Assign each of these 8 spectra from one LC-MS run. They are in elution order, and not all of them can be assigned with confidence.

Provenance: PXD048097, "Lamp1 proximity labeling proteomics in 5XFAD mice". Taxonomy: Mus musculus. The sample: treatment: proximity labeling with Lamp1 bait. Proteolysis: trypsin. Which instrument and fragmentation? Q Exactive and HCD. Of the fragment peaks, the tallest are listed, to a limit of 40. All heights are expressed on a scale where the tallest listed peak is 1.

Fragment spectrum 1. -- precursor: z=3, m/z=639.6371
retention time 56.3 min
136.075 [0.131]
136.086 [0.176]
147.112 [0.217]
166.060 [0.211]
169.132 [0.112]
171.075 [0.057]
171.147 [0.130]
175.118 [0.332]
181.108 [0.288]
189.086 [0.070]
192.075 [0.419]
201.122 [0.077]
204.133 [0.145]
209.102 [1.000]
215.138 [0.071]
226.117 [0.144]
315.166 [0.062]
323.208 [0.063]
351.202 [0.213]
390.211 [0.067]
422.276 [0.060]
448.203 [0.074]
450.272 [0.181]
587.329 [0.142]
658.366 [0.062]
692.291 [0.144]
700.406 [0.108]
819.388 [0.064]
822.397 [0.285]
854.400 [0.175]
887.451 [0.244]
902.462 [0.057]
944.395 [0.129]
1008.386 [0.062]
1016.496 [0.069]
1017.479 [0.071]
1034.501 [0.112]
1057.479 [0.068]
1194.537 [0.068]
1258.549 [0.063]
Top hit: AHPGPVVHISDNPM[Oxidation]DEGK isolated at M+1, highly likely
Peak assignments: 209.102 b_2 | 181.108 a_2 | 822.397 y_16-CH4SO^2+ | 147.112 y_1 | 351.202 PGPV internal | 450.272 PGPVV internal | 854.400 y_16^2+ | 204.133 y_2 | 692.291 y_6 | 587.329 PGPVVH internal | 944.395 y_9-CH4SO | 448.203 y_4 | 1057.479 y_10-CH4SO | 1194.537 y_11-CH4SO | 1258.549 y_11 | 315.166 y_3-H2O | 658.366 b_7 | 1008.386 y_9

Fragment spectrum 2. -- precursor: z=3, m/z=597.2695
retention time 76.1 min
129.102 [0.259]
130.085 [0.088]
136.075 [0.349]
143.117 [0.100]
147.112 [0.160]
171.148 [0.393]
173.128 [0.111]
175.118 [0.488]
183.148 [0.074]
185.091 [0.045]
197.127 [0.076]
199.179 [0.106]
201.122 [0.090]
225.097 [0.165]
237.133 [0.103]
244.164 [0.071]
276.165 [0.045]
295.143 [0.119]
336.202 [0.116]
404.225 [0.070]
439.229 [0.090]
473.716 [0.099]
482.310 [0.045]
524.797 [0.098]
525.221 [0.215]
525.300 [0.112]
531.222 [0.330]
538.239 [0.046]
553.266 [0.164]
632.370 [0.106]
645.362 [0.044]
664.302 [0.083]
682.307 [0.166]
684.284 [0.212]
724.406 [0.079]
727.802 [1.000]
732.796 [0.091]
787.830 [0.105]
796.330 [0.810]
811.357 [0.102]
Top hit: VVHSYEELEENYTR and a sodium ion in place of a proton (+21.982 Da), position not fixed by the fragments, highly likely
Peak assignments: 727.802 y_11^2+ | 796.330 y_12^2+ | 175.118 y_1 | 171.148 a_2 | 136.075 immonium Y | 531.222 y_12^3+ | 684.284 y_10^2+ | 682.307 y_5 | 225.097 HS internal | 553.266 y_4 | 336.202 b_3 | 787.830 y_12-NH3^2+ | 237.133 VH internal | 811.357 y_6 | 439.229 y_3 | 664.302 y_5-H2O | 538.239 y_8^2+ | 276.165 y_2

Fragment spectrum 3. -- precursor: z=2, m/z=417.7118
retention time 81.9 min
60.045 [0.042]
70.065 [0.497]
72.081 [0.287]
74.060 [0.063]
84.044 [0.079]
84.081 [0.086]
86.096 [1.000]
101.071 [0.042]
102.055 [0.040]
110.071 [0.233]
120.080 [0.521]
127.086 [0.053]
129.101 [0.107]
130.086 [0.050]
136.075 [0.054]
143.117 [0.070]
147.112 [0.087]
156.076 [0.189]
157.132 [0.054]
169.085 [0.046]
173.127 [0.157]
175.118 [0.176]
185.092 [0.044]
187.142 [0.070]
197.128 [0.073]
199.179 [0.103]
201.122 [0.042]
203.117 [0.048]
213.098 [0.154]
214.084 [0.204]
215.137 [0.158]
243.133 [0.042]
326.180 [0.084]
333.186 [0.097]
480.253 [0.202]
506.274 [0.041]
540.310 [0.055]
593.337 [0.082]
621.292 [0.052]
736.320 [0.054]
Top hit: FM[Oxidation]TLLGH, about even
Peak assignments: 86.096 immonium L/I | 120.080 immonium F | 110.071 immonium H | 156.076 y_1 | 215.137 TL internal | 213.098 y_2 | 326.180 y_3 | 197.128 TL-H2O internal | 187.142 TL-CO internal | 74.060 immonium T | 540.310 y_5

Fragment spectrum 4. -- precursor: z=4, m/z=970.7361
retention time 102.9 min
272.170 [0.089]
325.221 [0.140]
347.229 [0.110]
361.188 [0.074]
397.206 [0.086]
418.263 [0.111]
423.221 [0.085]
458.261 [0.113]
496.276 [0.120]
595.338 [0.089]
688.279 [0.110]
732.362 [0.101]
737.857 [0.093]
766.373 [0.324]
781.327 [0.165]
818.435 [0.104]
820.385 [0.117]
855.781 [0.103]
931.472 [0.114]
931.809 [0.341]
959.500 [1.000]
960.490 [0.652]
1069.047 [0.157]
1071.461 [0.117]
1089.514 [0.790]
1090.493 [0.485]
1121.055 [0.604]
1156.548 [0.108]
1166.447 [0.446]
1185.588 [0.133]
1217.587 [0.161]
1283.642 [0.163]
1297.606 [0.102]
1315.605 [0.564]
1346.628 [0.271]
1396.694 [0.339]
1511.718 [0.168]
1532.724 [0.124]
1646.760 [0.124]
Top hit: KTEVSEANTEPEPVKPEGLVVN[Deamidated]GKEEEPSVEEALSK, highly likely
Peak assignments: 959.500 y_9 | 1089.514 b_10 | 1121.055 y_21^2+ | 1315.605 b_12 | 931.809 b_26^3+ isotope | 1396.694 b_26^2+ | 766.373 y_14^2+ | 1346.628 y_12 | 1511.718 b_14 | 1217.587 y_11 | 325.221 PVK internal | 1646.760 y_15 | 496.276 PEGLV internal | 931.472 b_26^3+ | 458.261 b_4 | 418.263 y_4 | 347.229 y_3 | 855.781 y_24^3+ | 1297.606 b_12-H2O | 737.857 y_13^2+ | 397.206 PEGL internal | 423.221 y_8-NH3^2+

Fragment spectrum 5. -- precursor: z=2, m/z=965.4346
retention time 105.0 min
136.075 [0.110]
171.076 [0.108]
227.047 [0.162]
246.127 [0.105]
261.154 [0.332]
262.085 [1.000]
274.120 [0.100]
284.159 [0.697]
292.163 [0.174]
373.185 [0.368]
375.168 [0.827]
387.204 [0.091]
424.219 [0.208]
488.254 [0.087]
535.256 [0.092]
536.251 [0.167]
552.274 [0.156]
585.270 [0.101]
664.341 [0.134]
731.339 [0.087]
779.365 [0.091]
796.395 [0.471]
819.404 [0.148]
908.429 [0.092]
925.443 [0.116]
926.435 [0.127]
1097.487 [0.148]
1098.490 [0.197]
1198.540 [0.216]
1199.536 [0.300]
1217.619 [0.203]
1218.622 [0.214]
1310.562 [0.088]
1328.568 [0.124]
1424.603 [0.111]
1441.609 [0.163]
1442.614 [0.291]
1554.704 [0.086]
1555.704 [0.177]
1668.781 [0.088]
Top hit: TC[Carbamidomethyl]LLNETGDEPFQYKN isolated at M+1, about even; alternatively TC[Carbamidomethyl]LLN[Deamidated]ETGDEPFQYKN, less likely
Peak assignments (top candidate): 262.085 b_2 | 375.168 b_3 | 796.395 y_6 | 373.185 PFQ internal | 261.154 y_2 | 1199.536 y_10 isotope | 1442.614 y_12 isotope | 1198.540 y_10 | 424.219 y_3 | 1098.490 y_9 isotope | 1555.704 y_13 isotope | 292.163 YK internal | 536.251 PFQY internal | 1441.609 y_12 | 552.274 y_4 | 1097.487 y_9 | 664.341 PFQYK internal | 925.443 y_7 | 1424.603 y_12-NH3 | 136.075 immonium Y | 246.127 C[Carbamidomethyl]L-CO internal | 585.270 b_5-NH3 | 274.120 C[Carbamidomethyl]L internal | 535.256 y_4-NH3 | 387.204 C[Carbamidomethyl]LL internal | 779.365 y_6-NH3 | 1310.562 y_11-NH3 | 488.254 b_4 | 731.339 b_6 | 1554.704 y_13

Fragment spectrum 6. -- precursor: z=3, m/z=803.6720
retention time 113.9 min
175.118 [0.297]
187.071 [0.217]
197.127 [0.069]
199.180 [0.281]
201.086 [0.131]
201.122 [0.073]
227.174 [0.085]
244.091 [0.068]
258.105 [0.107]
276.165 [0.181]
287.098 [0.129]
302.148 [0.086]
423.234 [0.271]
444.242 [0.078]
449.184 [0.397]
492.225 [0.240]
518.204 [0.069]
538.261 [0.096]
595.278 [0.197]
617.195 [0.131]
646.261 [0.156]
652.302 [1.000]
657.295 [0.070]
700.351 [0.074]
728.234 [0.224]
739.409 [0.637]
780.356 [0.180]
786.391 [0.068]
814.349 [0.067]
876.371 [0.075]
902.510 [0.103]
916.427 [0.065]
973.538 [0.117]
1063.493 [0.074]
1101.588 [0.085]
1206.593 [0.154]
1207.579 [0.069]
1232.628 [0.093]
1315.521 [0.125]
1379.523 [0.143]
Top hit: DAAEAEAWMGEQELHM[Oxidation]MGQEK isolated at M+2, less likely; alternatively DAAEAEAWMGEQELHMM[Oxidation]GQEK isolated at M+2, less likely
Peak assignments (top candidate): 187.071 b_2 | 258.105 b_3 | 876.371 y_7

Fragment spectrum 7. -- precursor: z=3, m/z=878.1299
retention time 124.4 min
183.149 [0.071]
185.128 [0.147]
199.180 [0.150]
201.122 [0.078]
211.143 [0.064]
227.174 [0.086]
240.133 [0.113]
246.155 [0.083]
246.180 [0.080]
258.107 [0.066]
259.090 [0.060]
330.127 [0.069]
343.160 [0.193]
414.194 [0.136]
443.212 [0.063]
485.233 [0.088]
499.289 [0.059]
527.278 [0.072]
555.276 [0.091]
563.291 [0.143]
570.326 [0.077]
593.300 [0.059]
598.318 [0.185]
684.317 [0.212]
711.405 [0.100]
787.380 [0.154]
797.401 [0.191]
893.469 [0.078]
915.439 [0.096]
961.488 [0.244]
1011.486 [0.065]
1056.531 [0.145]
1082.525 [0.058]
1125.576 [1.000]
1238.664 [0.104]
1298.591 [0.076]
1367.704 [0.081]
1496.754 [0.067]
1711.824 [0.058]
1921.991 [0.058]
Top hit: IAAGEK[Formyl]IPLSQEEIPLQGHAFEAR, about even
Peak assignments: 1125.576 y_10 | 961.488 y_17^2+ | 684.317 PLSQEE internal | 343.160 GEK[Formyl] internal | 598.318 b_6 | 787.380 y_7 | 185.128 b_2 | 563.291 y_10^2+ | 414.194 AGEK[Formyl] internal | 1238.664 y_11 | 711.405 b_7 | 915.439 y_8 | 555.276 PLSQE internal | 246.155 y_2 | 1367.704 y_12 | 201.122 LS internal | 570.326 a_6 | 183.149 IP-CO internal | 1496.754 y_13 | 258.107 QE internal | 1011.486 y_9-NH3 | 211.143 IP internal | 259.090 EE internal | 593.300 y_5 | 1711.824 y_15 | 1921.991 y_17

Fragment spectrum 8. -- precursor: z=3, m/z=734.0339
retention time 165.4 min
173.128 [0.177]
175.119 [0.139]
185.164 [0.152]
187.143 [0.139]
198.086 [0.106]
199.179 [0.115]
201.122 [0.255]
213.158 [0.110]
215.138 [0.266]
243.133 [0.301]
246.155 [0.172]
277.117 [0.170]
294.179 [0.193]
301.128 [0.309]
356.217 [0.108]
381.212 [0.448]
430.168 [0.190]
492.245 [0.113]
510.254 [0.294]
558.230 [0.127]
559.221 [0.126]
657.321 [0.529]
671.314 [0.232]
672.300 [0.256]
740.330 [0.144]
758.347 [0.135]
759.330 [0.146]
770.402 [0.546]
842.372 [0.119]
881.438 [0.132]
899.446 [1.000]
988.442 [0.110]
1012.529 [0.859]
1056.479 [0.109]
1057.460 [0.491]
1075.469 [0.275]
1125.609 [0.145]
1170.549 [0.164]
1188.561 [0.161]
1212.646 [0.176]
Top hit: YHEQLSTQ[Deamidated]SLIELFESFK, more likely than not; alternatively YHEQ[Deamidated]LSTQSLIELFESFK, less likely
Peak assignments (top candidate): 899.446 y_7 | 1012.529 y_8 | 770.402 y_6 | 657.321 y_5 | 1057.460 b_9-H2O | 381.212 y_3 | 301.128 b_2 | 243.133 IE internal | 510.254 y_4 | 1075.469 b_9 | 215.138 IE-CO internal | 201.122 LS internal | 671.314 b_5 | 294.179 y_2 | 430.168 b_3 | 173.128 LS-CO internal | 1212.646 y_10 | 277.117 FE internal | 1170.549 b_10-H2O | 1188.561 b_10 | 1125.609 y_9 | 740.330 b_6-H2O | 758.347 b_6 | 881.438 y_7-H2O | 558.230 b_4 | 842.372 b_7-NH3 | 492.245 y_4-H2O | 988.442 b_8 | 356.217 LIE internal